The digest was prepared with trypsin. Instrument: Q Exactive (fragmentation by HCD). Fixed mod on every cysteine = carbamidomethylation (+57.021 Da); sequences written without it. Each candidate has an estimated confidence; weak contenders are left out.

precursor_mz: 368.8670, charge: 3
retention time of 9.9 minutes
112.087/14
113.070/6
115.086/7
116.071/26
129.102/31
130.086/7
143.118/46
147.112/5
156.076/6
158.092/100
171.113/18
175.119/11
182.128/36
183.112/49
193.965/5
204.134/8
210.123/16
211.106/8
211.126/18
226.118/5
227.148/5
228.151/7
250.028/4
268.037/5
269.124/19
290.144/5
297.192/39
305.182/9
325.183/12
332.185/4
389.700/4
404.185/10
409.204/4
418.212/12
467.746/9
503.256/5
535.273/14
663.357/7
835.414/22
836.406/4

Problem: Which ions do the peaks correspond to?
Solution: 147.112: y1 +K | 204.134: y2 +G | 305.182: y3 +T | 535.273: y5 +TE | 663.357: y6 +K | 332.185: y6^2 | 389.700: y7^2 +D | 835.414: y8 +G | 418.212: y8^2 | 467.746: y9^2 +V | 503.256: y10^2 +A | 171.113: b2 +VA | 129.102: y1-H2O | 130.086: y1-NH3 | 409.204: y8-H2O^2 | 143.118: a2

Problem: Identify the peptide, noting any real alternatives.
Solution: VAVGDKTETGK, firm

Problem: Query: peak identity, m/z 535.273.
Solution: At m/z 535.273 the ion is y5, which denotes the last 5 residues (TETGK), charge 1+.

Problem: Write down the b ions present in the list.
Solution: b2.

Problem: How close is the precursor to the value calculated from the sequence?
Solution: The mass error is -2.8 ppm, as the calculated m/z is 368.8680.